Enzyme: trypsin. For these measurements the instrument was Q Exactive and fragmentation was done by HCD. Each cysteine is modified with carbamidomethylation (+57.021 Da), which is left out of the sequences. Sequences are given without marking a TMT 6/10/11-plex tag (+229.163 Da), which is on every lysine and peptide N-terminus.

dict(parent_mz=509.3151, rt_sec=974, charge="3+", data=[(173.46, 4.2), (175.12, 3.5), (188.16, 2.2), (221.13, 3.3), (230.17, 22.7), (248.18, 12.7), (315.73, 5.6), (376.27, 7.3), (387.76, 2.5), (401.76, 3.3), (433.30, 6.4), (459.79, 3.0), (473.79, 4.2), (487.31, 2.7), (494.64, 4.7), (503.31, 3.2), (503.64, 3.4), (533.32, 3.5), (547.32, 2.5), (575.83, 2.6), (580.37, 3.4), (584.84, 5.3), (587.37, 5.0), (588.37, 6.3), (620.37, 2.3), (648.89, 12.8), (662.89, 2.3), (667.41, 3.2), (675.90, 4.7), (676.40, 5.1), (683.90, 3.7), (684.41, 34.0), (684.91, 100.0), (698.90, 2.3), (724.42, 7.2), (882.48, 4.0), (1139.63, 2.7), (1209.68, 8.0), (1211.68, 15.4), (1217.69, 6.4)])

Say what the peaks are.
230.17,intact tag
376.27,y1
401.76,b4(2+)
433.30,y2
473.79,b6(2+)
503.31,precursor-H2O(3+)
503.64,precursor-NH3(3+)
547.32,b7(2+)
575.83,b8(2+)
580.37,y3
620.37,y8(2+)
667.41,y4
724.42,y5
882.48,y7

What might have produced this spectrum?
GKGTGSFGK
Confidence in the match: very strong, 99%

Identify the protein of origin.
Large ribosomal subunit protein eL37z (RPL37A, Q8LFH7), residues 2 to 10 (shared; other genes: 3).

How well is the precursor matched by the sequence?
The error is +0.1 ppm, given a calculated m/z of 509.3150.